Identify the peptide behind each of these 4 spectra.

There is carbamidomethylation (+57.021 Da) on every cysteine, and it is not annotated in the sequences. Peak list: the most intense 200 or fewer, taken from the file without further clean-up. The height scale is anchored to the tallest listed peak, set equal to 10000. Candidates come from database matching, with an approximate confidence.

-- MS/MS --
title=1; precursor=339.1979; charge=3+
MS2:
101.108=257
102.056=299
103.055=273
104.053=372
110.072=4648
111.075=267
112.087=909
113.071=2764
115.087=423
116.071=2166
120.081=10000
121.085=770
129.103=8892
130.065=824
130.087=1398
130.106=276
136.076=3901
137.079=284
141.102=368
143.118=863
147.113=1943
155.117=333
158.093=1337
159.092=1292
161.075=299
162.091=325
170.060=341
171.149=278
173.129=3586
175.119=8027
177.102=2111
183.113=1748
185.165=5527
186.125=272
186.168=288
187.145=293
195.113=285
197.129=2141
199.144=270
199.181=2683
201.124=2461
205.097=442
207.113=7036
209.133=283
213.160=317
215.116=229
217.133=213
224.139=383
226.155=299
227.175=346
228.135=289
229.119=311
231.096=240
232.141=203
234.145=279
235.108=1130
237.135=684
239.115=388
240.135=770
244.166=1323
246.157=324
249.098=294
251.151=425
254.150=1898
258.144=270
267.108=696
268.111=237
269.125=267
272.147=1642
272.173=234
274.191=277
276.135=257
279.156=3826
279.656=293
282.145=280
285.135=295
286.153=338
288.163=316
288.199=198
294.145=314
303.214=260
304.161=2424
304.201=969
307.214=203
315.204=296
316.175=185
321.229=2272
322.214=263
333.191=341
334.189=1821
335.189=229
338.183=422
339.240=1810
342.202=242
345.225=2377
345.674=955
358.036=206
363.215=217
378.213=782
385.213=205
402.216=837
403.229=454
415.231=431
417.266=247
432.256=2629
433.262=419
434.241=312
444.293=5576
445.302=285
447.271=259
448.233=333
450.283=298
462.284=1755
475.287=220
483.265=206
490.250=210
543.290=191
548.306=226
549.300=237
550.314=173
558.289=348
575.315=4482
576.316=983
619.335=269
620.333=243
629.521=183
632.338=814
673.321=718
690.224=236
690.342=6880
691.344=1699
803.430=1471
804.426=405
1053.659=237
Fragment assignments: 101.108 = Imm-K, 102.056 = Imm-E, 112.087 = Imm-R-NH3, 158.093 = y1-NH3, 175.119 = y1, 185.165 = a2, 186.168 = a2 isotope, 213.160 = b2, 279.156 = y4-H2O++, 279.656 = y4-H2O++ isotope, 286.153 = y2-H2O, 288.163 = y4++, 304.161 = y2, 333.191 = precursor-H2O+++, 342.202 = ILD internal, 345.674 = y5++, 402.216 = y6++, 415.231 = y3-NH3, 432.256 = y3, 433.262 = y3 isotope, 558.289 = y4-NH3, 575.315 = y4, 576.316 = y4 isotope, 673.321 = y5-NH3, 690.342 = y5, 691.344 = y5 isotope, 803.430 = y6, 804.426 = y6 isotope
Candidate: VILDE[+14.0157]KER
Estimated confidence: 0.90
Alternative assignments: none in contention
Cleavages seen: 6 of 7
Neutral mass: 1014.572 Da

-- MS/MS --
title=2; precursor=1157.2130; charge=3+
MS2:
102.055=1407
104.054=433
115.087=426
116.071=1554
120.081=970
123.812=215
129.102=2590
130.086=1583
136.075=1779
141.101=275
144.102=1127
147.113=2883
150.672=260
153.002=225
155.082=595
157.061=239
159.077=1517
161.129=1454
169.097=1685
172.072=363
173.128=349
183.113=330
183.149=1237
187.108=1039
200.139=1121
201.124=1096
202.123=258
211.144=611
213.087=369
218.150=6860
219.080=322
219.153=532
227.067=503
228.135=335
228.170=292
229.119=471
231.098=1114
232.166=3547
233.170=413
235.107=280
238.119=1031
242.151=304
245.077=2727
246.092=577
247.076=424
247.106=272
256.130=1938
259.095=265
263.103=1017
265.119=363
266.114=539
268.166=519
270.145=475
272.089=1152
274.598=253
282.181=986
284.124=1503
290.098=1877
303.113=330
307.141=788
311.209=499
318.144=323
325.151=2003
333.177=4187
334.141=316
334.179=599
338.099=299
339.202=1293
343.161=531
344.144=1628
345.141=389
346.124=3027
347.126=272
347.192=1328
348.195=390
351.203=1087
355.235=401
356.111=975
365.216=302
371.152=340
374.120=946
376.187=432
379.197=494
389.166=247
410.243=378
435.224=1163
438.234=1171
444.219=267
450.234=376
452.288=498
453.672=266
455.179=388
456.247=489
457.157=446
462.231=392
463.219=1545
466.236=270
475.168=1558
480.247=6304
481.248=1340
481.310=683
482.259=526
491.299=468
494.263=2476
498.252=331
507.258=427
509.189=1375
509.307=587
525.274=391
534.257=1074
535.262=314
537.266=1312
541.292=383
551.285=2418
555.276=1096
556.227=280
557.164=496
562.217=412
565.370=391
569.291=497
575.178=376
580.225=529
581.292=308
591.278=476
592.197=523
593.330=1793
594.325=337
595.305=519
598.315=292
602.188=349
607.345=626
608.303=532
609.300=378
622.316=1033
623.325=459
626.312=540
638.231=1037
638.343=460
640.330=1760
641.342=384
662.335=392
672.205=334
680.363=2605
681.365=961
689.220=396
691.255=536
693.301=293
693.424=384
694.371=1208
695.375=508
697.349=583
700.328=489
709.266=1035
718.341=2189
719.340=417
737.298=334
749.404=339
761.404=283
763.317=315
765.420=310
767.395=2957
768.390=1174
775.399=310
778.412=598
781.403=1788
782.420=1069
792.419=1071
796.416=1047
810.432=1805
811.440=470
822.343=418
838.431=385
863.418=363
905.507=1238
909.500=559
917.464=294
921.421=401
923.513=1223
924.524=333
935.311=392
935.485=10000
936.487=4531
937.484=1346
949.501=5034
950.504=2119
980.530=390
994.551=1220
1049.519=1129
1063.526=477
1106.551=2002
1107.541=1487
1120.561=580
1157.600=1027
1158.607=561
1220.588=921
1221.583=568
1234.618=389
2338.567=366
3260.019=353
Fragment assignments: 102.055 = Imm-E, 104.054 = Imm-M, 120.081 = Imm-F, 129.102 = y1-H2O, 130.086 = y1-NH3, 136.075 = Imm-Y, 141.101 = PA-CO internal, 147.113 = y1, 155.082 = GP internal, 159.077 = b2, 169.097 = PA internal, 172.072 = NG internal, 183.149 = PL-CO internal, 187.108 = VS internal, 200.139 = y2-H2O, 201.124 = y2-NH3, 211.144 = PL internal, 213.087 = SE[+14.0157]-H2O internal, 218.150 = y2, 219.080 = DM-CO internal, 219.153 = y2 isotope, 227.067 = ED-H2O internal, 229.119 = EV internal, 231.098 = SE[+14.0157] internal, 235.107 = AY internal, 238.119 = PAS-H2O internal, 242.151 = LAG internal, 245.077 = ED internal, 246.092 = MN internal, 247.076 = DM internal, 247.106 = YT-H2O internal, 256.130 = PAS internal, 263.103 = FD internal, 265.119 = YT internal, 268.166 = GPL internal, 272.089 = SSD-H2O internal, 282.181 = PLA internal, 284.124 = b3-H2O, 290.098 = SSD internal, 303.113 = MNG internal, 333.177 = y3, 334.141 = FDA internal, 334.179 = y3 isotope, 339.202 = GPLA internal, 343.161 = PASS internal, 344.144 = DEV internal, 346.124 = TED internal, 347.126 = TED internal isotope, 355.235 = LAGI internal, 356.111 = EDE-H2O internal, 374.120 = EDE internal, 376.187 = IFD internal, 389.166 = VSSD internal, 435.224 = SSIF internal, 452.288 = PLAGI internal, 456.247 = PASSI internal, 462.231 = y4-H2O, 463.219 = y4-NH3, 475.168 = TEDE internal, 480.247 = y4, 481.248 = y4 isotope, 509.189 = YTED internal, 525.274 = y10++, 551.285 = b6-H2O, 565.370 = PLAGIL internal, 569.291 = b6, 593.330 = y5, 622.316 = b7-H2O, 623.325 = b7-H2O isotope, 640.330 = b7, 680.363 = y6, 681.365 = y6 isotope, 697.349 = b8, 767.395 = y7, 792.419 = b9-H2O, 810.432 = b9, 811.440 = b9 isotope, 838.431 = y8, 905.507 = b10-H2O, 917.464 = y9-H2O, 923.513 = b10, 924.524 = b10 isotope, 935.485 = y9, 936.487 = y9 isotope, 937.484 = y9 2nd isotope, 994.551 = b11, 1049.519 = y10, 1106.551 = y11, 1220.588 = y12, 1221.583 = y12 isotope
Candidate: ASE[+14.0157]GPLAGILAYTEDEVVSSDMNGNPASSIFDAK
Estimated confidence: 0.85
Alternative assignments: none in contention
Cleavages seen: 19 of 33
Neutral mass: 3468.617 Da

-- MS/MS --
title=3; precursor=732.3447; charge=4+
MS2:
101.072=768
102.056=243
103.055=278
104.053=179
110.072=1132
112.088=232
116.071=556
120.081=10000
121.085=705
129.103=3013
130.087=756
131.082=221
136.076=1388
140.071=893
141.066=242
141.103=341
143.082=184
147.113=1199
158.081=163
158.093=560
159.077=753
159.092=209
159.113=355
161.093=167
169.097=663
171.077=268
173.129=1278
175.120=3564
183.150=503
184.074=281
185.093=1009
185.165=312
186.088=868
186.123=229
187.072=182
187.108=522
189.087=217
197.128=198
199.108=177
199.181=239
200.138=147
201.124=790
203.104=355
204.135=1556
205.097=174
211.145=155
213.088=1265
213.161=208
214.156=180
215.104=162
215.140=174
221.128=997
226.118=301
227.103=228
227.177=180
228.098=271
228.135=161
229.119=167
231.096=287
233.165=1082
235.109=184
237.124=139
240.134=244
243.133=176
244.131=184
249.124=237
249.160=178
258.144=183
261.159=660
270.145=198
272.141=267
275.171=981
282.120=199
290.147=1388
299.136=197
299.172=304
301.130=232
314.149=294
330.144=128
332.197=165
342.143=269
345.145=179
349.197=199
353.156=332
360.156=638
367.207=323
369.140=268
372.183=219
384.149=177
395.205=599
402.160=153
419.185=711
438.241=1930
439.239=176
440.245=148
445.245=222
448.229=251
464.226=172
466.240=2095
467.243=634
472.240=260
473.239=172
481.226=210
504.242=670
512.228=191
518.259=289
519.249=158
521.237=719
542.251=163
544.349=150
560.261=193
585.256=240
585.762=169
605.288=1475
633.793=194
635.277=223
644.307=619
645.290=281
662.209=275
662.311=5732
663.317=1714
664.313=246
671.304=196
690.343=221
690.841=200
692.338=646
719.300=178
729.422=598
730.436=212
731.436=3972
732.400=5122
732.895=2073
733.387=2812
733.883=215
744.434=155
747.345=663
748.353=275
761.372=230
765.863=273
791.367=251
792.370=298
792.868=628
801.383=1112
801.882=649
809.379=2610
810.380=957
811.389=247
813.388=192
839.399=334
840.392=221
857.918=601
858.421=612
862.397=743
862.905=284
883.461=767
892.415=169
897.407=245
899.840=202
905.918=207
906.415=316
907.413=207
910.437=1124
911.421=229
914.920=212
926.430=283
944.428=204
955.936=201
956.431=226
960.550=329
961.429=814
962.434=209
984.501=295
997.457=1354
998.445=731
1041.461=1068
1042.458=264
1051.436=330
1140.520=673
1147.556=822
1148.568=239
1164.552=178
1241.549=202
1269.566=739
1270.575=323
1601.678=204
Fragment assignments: 102.056 = Imm-E, 110.072 = Imm-H, 112.088 = Imm-R-NH3, 120.081 = Imm-F, 121.085 = Imm-F isotope, 131.082 = GT-CO internal, 141.066 = GT-H2O internal, 141.103 = AP-CO internal, 158.093 = y1-NH3, 159.077 = GT internal, 159.113 = SV-CO internal, 161.093 = TS-CO internal, 169.097 = AP internal, 171.077 = TS-H2O internal, 175.120 = y1, 187.072 = DA internal, 187.108 = SV internal, 189.087 = TS internal, 199.108 = PE-CO internal, 201.124 = VE-CO internal, 205.097 = FG internal, 215.104 = DV internal, 221.128 = TF-CO internal, 227.103 = PE internal, 229.119 = VE internal, 235.109 = FS internal, 240.134 = b3-H2O, 244.131 = KD internal, 249.124 = TF internal, 258.144 = b3, 282.120 = GSH internal, 290.147 = y2, 353.156 = GSHA internal, 367.207 = a4, 395.205 = b4, 402.160 = y3-NH3, 419.185 = y3, 448.229 = b5-H2O, 466.240 = b5, 467.243 = b5 isotope, 472.240 = DVEK internal, 473.239 = DVEK internal isotope, 512.228 = b10-H2O++, 518.259 = y4, 521.237 = b10++, 605.288 = y5, 633.793 = y12-H2O++, 644.307 = y6-H2O, 645.290 = y6-NH3, 662.311 = y6, 663.317 = y6 isotope, 671.304 = y13++, 690.343 = b13-H2O++, 690.841 = b13-H2O++ isotope, 692.338 = b7, 791.367 = y7-H2O, 792.370 = b15++, 792.868 = b15++ isotope, 809.379 = y7, 810.380 = y7 isotope, 811.389 = y7 2nd isotope, 839.399 = b8, 862.397 = b17-H2O++, 862.905 = b17-H2O++ isotope, 892.415 = y8-H2O, 905.918 = b18-H2O++, 906.415 = b18-NH3++, 910.437 = y8, 914.920 = b18++, 926.430 = b9, 955.936 = b19-NH3++, 956.431 = b19-NH3++ isotope, 997.457 = y9, 1041.461 = b10, 1042.458 = b10 isotope, 1140.520 = b11, 1269.566 = b12, 1270.575 = b12 isotope
Candidate: IGSHAPEFSDVEKDAGTSVSTFGSVEDR selected as M+2
Estimated confidence: 0.99
Alternative assignments: none in contention
Cleavages seen: 20 of 27
Neutral mass: 2925.350 Da (M+2 peak)

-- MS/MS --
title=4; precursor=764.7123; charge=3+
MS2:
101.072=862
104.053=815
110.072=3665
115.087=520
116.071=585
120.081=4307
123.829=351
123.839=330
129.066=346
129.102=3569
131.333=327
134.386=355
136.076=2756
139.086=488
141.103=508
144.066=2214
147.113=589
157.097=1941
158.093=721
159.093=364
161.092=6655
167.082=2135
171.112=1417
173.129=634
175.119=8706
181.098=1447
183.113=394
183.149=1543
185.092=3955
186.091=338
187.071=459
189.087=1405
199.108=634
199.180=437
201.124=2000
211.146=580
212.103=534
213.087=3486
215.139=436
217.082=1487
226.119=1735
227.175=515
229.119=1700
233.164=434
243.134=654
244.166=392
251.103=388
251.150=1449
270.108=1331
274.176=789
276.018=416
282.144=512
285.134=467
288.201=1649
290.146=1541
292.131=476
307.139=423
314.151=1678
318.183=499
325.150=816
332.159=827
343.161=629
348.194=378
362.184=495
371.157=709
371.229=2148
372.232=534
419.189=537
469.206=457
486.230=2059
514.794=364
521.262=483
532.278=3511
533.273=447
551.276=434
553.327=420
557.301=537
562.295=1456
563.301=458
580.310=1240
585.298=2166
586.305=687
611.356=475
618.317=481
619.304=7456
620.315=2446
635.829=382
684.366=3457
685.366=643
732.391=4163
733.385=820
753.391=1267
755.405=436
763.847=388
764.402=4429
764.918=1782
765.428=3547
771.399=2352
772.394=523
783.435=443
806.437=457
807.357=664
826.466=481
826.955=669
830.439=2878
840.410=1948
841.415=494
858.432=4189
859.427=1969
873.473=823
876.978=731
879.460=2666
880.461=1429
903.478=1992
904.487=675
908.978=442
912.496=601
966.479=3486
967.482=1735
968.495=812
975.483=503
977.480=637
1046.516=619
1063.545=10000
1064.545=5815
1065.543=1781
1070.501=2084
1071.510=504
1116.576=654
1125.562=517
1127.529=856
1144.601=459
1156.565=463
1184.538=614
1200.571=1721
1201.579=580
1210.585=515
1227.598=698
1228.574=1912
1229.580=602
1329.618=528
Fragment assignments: 120.081 = Imm-F, 157.097 = SP-CO internal, 158.093 = y1-NH3, 167.082 = SP-H2O internal, 171.112 = TP-CO internal, 173.129 = IS-CO internal, 175.119 = y1, 181.098 = TP-H2O internal, 183.113 = IS-H2O internal, 185.092 = SP internal, 199.108 = TP internal, 201.124 = IS internal, 213.087 = PD internal, 215.139 = IE-CO internal, 229.119 = EV internal, 243.134 = IE internal, 270.108 = PDG internal, 290.146 = y2, 314.151 = PSF-H2O internal, 332.159 = PSF internal, 343.161 = GTPS internal, 348.194 = SFI internal, 371.157 = PDGT internal, 419.189 = y3, 469.206 = b4-NH3, 486.230 = b4, 532.278 = y4, 557.301 = a5, 585.298 = b5, 586.305 = b5 isotope, 619.304 = y5, 684.366 = b6, 685.366 = b6 isotope, 732.391 = y6, 753.391 = b7-H2O, 771.399 = b7, 830.439 = a8, 840.410 = b8-H2O, 841.415 = b8-H2O isotope, 858.432 = b8, 879.460 = y7, 880.461 = y7 isotope, 966.479 = y8, 967.482 = y8 isotope, 1046.516 = y9-NH3, 1063.545 = y9, 1064.545 = y9 isotope, 1065.543 = y9 2nd isotope, 1070.501 = b10, 1071.510 = b10 isotope, 1127.529 = b11, 1228.574 = b12, 1229.580 = b12 isotope
Candidate: AREEVVSSPDGTPSFISIEDR selected as M+1
Estimated confidence: 0.99
Alternative assignments: none in contention
Cleavages seen: 16 of 20
Neutral mass: 2291.115 Da (M+1 peak)

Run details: Organism of origin: Neurospora crassa. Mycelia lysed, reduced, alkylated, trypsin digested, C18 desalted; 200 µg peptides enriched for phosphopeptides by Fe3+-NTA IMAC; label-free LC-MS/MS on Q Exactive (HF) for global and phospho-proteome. Protein digestion was performed with trypsin.